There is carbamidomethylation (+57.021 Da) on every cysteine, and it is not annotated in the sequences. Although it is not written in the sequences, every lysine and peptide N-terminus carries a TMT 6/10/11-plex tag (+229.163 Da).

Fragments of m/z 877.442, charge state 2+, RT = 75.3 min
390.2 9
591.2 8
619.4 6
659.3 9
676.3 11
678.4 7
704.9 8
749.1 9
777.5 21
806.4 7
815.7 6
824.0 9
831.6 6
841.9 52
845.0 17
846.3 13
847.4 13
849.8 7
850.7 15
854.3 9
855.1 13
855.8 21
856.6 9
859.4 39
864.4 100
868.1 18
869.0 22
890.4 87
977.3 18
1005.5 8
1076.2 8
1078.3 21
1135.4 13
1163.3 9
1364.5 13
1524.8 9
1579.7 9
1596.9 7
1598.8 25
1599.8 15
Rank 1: CSNSADITGPSFIR (99%)
Formula: C71[13C]4H121N20[15N]O25S
Share of listed intensity explained: 55%
Organism: Homo sapiens
Observed mass: 1752.869 Da
Order not fixed by the main ion series: S2-N3, P10-I13
Identified fragments: {"864.4": "b6", "890.4": "y8", "1078.3": "b8", "777.5": "y7", "977.3": "b7", "1364.5": "y13", "847.4": "b6-NH3", "1135.4": "b9", "846.3": "b6-H2O", "676.3": "y6", "659.3": "y6-NH3", "1579.7": "b13", "390.2": "b1", "749.1": "b5", "1163.3": "y11", "1005.5": "y9", "591.2": "b3", "678.4": "b4", "619.4": "y5"}

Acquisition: Derived from Homo sapiens. Recorded for this sample: run type: fraction series; material: hiPSC-derived pancreatic endocrine cells and adult pancreatic islets (mixed in TMT pool); extract: basic pH reversed-phase peptide fraction. Proteolysis was carried out with trypsin. MS/MS on Orbitrap Fusion, fragmentation by CID. Low-resolution MS/MS; allow 0.5 m/z on fragment masses.